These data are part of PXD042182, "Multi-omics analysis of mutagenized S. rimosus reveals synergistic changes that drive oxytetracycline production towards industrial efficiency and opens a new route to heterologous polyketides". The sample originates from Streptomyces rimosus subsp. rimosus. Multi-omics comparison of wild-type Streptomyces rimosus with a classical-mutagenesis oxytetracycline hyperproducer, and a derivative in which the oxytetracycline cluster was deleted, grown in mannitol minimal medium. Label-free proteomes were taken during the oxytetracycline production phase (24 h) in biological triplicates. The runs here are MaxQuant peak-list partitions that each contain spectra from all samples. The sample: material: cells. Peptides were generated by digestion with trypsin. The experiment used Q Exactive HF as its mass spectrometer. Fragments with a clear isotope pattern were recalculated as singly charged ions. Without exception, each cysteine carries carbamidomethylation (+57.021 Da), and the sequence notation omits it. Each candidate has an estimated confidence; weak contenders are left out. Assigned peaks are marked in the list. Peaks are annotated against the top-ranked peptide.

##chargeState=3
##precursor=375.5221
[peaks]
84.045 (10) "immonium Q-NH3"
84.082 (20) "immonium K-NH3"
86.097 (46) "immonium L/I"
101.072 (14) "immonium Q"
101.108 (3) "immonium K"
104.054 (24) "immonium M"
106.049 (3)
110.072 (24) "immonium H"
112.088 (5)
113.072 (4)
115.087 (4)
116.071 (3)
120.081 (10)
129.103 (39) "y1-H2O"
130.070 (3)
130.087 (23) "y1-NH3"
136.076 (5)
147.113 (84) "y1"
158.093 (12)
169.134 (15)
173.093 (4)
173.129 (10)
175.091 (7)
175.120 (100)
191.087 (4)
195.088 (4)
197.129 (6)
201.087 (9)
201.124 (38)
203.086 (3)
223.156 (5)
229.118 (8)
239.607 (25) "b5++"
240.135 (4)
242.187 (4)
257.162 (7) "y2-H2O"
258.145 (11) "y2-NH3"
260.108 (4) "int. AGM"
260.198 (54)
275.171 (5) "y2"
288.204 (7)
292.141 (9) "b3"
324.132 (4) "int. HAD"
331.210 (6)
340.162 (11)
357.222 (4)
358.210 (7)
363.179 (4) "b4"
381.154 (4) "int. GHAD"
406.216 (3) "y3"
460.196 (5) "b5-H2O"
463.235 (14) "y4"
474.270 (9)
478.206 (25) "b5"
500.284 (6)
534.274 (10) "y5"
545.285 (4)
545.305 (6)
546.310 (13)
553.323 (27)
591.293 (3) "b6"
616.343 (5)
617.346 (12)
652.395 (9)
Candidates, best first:
1. PGHADLAGMQK (0.99)
Chemical formula: C47H77N15O15S
Theoretical neutral mass: 1123.5444 Da
Precursor mass error: +0.0 ppm
Matched intensity: 48%
Cleavages seen: 8 of 10
Organism: Streptomyces rimosus
Residues whose order the peaks leave open: P1-H3